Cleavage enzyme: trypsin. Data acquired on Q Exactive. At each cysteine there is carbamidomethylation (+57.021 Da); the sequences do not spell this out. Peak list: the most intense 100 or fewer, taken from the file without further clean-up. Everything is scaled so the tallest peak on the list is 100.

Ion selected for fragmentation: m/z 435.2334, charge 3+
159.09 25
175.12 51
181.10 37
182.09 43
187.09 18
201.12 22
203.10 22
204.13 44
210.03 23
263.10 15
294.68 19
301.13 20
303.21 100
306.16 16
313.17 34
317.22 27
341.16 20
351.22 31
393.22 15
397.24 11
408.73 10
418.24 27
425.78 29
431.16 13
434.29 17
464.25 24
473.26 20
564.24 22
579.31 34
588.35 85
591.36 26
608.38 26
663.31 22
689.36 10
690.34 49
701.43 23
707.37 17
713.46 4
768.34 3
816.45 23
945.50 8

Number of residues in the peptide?
Peptide length = 11 residues.

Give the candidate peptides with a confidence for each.
- TTREDLVNDLK | 95%

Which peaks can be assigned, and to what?
588.35 y5 | 351.22 y6++ | 464.25 y8-H2O++ | 816.45 y7 | 701.43 y6 | 203.10 b2 | 473.26 y8++ | 294.68 y5++ | 408.73 y7++ | 945.50 y8

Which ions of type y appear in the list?
y5, y6, y7 and y8.